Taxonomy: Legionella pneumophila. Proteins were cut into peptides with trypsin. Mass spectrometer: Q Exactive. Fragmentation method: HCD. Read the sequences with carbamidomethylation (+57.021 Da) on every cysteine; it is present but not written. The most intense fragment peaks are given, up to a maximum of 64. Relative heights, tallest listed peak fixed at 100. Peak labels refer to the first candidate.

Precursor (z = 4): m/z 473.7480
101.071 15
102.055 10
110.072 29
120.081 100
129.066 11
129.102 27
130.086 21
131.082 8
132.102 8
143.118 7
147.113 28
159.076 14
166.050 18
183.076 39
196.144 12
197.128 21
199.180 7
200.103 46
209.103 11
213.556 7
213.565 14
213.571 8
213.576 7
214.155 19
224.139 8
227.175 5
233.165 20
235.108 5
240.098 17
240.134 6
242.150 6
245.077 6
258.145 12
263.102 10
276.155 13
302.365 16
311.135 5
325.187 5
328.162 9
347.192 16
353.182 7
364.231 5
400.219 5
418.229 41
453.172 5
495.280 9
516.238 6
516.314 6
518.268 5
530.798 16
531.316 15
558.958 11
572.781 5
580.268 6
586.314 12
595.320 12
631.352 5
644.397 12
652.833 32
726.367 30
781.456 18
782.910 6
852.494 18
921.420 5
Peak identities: y(1) +K = 147.113; y(2) +E = 276.155; y(3) +A = 347.192; y(4) +A = 418.229; y(5) +I = 531.316; y(6) +L = 644.397; y(7) +H = 781.456; y(8) +A = 852.494; y(9)++ +H = 495.280; y(10)++ +A = 530.798; y(11)++ +E = 595.320; y(12)++ +D = 652.833; y(13)++ +F = 726.367; y(14)++ +L = 782.910; b(2) +AQ = 200.103; b(3) +Q = 328.162; y(1)-H2O = 129.102; y(1)-NH3 = 130.086; y(2)-H2O = 258.145; y(4)-H2O = 400.219; y(11)-H2O++ = 586.314; b(2)-NH3 = 183.076; b(3)-NH3 = 311.135; int LI-CO = 199.180; int AH = 209.103; int QL-CO = 214.155; int LI = 227.175; int FD-CO = 235.108; int QL = 242.150; int DE = 245.077; int FD = 263.102; int DEAH = 453.172; imm. Q = 101.071; imm. E = 102.055; imm. H = 110.072; imm. F = 120.081
Peptide call: AQQLFDEAHAHLIAAEK
Posterior probability: 0.50
Other candidates: AQQLFDEAHAHLLAAEK (0.50)
The I/L forms fit the peaks equally well.
Observed mass: 1890.963 Da